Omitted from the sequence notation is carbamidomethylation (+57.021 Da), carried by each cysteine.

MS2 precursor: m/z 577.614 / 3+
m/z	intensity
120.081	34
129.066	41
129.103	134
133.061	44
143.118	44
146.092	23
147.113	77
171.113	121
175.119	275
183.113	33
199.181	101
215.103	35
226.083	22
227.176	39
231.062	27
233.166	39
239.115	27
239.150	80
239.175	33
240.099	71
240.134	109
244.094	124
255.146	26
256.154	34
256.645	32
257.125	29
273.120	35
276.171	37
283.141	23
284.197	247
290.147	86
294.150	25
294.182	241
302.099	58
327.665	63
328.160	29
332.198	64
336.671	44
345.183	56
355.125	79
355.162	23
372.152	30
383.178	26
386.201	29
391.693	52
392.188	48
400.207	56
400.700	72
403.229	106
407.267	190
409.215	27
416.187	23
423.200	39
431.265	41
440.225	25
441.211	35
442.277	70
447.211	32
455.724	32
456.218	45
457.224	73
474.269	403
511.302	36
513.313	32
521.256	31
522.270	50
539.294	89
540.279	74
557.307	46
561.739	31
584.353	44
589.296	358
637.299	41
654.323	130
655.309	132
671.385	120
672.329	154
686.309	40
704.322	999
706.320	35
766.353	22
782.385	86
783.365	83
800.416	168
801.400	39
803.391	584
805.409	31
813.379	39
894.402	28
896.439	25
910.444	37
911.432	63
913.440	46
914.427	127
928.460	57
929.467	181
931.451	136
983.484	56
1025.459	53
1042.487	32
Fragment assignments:
y1 175.119
y2 290.147
y3 403.229
y4 474.269
y5 589.296
y6 704.322
y7 803.391
y8 931.451
b6 557.307
b7 672.329
b7++ 336.671
b8++ 400.700
b9 928.460
y2-NH3 273.120
y3-NH3 386.201
y6-H2O 686.309
y8-H2O 913.440
y8-NH3 914.427
y8-H2O++ 457.224
y9-NH3 1042.487
y9-H2O++ 521.256
b2-H2O 239.150
b2-NH3 240.134
b2-H2O++ 120.081
b5-H2O 440.225
b5-NH3 441.211
b6-H2O 539.294
b6-NH3 540.279
b7-H2O 654.323
b7-NH3 655.309
b7-H2O++ 327.665
b7-NH3++ 328.160
b8-H2O 782.385
b8-NH3 783.365
b8-H2O++ 391.693
b8-NH3++ 392.188
b9-H2O 910.444
b9-NH3 911.432
b9-H2O++ 455.724
b9-NH3++ 456.218
internal-VD 215.103
internal-DD 231.062
internal-DQ 244.094
internal-QQ 257.125
internal-DDA 302.099
internal-DQQ 372.152
First choice: QKGGSVDQQVDDALDR
Est. probability: 99%
PTMs: none; Formula: C69H115N23O29; Calculated monoisotopic mass: 1729.8231 Da; Share of listed intensity explained: 62%; Cleavages seen: 10 of 15; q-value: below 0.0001
Likely co-fragmented peptide: LLEESAAPAVR (2+), giving b2 227.176, y4 442.277, y5 513.313, y6 584.353, y7 671.385, y9 929.467

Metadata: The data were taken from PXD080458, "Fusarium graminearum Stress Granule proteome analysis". Species sampled: Fusarium graminearum. The study characterises heat shock-induced stress granule-like structures in the wheat pathogen Fusarium graminearum, using purification followed by RNA-seq and proteomics. Proteins in the stress granule-enriched fraction were compared with whole-cell lysate under heat shock to find putative stress granule components, such as the mRNA export factor FgYra1. Conditions of this sample: extract: stress granule-enriched fraction. Protease used: trypsin. The measurements were made on Q Exactive.